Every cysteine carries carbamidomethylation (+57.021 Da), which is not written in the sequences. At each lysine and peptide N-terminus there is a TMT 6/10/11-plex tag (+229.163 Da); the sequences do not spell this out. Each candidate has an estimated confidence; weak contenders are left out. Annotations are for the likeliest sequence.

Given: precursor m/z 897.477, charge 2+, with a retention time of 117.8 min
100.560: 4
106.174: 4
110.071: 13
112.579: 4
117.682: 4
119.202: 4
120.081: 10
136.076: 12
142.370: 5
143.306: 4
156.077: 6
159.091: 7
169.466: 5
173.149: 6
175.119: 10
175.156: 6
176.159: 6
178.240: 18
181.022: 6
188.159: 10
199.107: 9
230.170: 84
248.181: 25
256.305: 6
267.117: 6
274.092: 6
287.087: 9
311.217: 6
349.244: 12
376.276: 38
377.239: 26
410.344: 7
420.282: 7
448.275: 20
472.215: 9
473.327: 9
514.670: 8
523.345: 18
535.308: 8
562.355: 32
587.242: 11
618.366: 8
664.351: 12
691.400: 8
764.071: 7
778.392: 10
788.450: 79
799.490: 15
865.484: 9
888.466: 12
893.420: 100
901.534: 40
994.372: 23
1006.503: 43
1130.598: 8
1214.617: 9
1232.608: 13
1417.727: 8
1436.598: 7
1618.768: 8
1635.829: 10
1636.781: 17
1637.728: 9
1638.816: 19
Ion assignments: 893.420 b6, 230.170 tag ion, 788.450 y4, 1006.503 b7, 901.534 y5, 376.276 y1, 562.355 y2, 377.239 b1, 448.275 b2, 1232.608 b9, 349.244 a1, 664.351 b4, 888.466 prec-H2O++, 778.392 b5, 120.081 F immonium, 535.308 b3, 691.400 y3, 1417.727 y10, 1130.598 y7, 420.282 a2, 159.091 W immonium
Call: FASENDLPEWK
Estimated confidence: confident, 99%
Could also be: none in contention
Mods: only the fixed ones
Calculated monoisotopic mass: 1792.9401 Da
Matched intensity: 59%
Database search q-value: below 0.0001
Observed mass: 1792.939 Da
Order taken from the database: none

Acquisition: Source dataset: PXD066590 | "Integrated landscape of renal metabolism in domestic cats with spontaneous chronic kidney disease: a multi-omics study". organism=Felis catus. Conditions of this sample: material: kidney medulla. Enzymatic digestion was performed using trypsin. Source instrument: Orbitrap Fusion Lumos.